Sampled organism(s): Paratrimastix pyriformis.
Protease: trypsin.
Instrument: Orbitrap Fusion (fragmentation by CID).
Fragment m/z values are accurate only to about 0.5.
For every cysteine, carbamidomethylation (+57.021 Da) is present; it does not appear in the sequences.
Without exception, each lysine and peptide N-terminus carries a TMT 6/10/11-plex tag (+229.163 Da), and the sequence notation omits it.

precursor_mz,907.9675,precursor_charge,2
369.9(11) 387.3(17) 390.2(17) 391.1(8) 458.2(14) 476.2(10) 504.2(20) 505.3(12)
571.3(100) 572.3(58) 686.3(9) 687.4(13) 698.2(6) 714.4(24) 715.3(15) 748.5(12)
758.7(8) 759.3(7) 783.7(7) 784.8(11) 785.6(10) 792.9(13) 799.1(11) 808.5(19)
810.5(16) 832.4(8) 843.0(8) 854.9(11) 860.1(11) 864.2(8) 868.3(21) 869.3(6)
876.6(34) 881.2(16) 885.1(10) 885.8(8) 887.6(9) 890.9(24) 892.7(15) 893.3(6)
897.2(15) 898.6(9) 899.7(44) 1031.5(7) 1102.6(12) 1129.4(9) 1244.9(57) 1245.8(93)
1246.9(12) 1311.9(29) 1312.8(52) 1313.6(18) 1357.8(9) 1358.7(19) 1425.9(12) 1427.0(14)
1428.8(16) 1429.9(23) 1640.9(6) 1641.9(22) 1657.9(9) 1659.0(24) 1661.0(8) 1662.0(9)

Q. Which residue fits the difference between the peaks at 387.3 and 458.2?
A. The distance between the peaks is 70.9, which fits the residue mass of alanine (A), 71.0.

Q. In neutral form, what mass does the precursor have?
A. First m/z − 1.00728, then × 2: 1813.920 Da.

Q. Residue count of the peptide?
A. 14 residues long.

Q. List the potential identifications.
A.
1. CNPLSTQVDIAPDR (firm, 99%)

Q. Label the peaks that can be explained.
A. 387.3 -> y3 | 390.2 -> b1 | 458.2 -> y4 | 476.2 -> a2 | 504.2 -> b2 | 571.3 -> y5 | 686.3 -> y6 | 714.4 -> b4 | 1129.4 -> b8 | 1244.9 -> b9 | 1311.9 -> y12 | 1357.8 -> b10 | 1425.9 -> y13 | 1428.8 -> b11 | 1640.9 -> b13

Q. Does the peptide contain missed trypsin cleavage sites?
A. None.